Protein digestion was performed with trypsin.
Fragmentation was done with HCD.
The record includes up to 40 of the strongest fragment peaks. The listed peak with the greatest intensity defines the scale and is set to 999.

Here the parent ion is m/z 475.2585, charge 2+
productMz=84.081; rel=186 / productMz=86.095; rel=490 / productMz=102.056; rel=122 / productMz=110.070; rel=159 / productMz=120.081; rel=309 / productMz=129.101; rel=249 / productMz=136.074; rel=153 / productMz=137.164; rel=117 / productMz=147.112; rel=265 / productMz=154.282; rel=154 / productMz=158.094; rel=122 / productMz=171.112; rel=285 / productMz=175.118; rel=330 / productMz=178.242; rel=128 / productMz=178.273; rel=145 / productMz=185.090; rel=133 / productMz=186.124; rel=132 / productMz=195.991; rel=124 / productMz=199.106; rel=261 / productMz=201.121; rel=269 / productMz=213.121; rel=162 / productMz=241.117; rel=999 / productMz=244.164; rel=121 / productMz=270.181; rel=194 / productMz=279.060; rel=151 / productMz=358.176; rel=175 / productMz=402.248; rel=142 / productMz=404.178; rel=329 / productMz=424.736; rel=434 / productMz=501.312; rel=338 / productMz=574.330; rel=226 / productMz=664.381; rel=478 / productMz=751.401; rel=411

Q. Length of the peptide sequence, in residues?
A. Peptide length = 8 residues.

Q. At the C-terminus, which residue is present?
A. Arginine, written R.

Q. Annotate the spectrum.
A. 86.095: imm. L/I, 136.074: imm. Y, 158.094: y1-NH3, 171.112: a2, 175.118: y1, 185.090: internal PS, 199.106: b2, 402.248: y3, 424.736: y7 2+, 501.312: y4, 664.381: y5, 751.401: y6

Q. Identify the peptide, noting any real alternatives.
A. TPSYVLNR, probability 99%

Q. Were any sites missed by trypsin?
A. The peptide contains none.

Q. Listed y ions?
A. y1, y3, y4, y5, y6 and y7.